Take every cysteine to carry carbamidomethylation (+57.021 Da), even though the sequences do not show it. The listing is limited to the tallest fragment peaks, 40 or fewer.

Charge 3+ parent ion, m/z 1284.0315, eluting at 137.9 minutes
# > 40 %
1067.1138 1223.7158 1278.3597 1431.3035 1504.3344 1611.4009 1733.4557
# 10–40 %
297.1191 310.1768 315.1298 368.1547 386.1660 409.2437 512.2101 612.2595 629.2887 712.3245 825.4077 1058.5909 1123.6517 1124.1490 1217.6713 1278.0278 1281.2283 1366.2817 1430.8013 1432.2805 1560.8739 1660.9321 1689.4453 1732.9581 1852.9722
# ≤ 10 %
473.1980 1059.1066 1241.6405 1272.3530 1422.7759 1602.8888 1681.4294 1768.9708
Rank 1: EANASGVTLFEGLDSILPPSRPSGLPLRLPLQDVYK
Confidence: 90%
Mods: none; Precursor error: +1.3 ppm; Explained intensity: 90%; Bond coverage: 15 of 35; Precursor neutral mass: 3849.073 Da
Fragment assignments:
m/z 1067.1138: y19^2
m/z 1611.4009: y29^2
m/z 1278.3597: p-NH3^3
m/z 1223.7158: y22^2
m/z 1733.4557: y32^2 isotope
m/z 1504.3344: y27^2
m/z 1431.3035: y26^2 isotope
m/z 1366.2817: y25^2
m/z 1560.8739: y28^2
m/z 297.1191: b3-H2O
m/z 1689.4453: y31^2
m/z 315.1298: b3
m/z 1124.1490: y20^2 isotope
m/z 1278.0278: p-H2O^3
m/z 612.2595: b7-NH3
m/z 368.1547: b4-H2O
m/z 629.2887: b7
m/z 1732.9581: y32^2
m/z 1430.8013: y26^2
m/z 1281.2283: y23^2
m/z 386.1660: b4
m/z 310.1768: y2
m/z 1660.9321: y30^2
m/z 712.3245: b8-H2O
m/z 1123.6517: y20^2
m/z 409.2437: y3
m/z 1058.5909: y19-NH3^2
m/z 825.4077: b9-H2O
m/z 512.2101: b6-H2O
m/z 473.1980: b5
m/z 1602.8888: y29-NH3^2

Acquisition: The biological material was derived from Nematostella vectensis. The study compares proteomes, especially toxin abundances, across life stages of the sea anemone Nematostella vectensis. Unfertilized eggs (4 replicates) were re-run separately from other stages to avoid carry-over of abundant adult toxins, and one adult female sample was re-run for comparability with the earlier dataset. The protease here was trypsin. The instrument in this experiment was Q Exactive; ions were fragmented by HCD.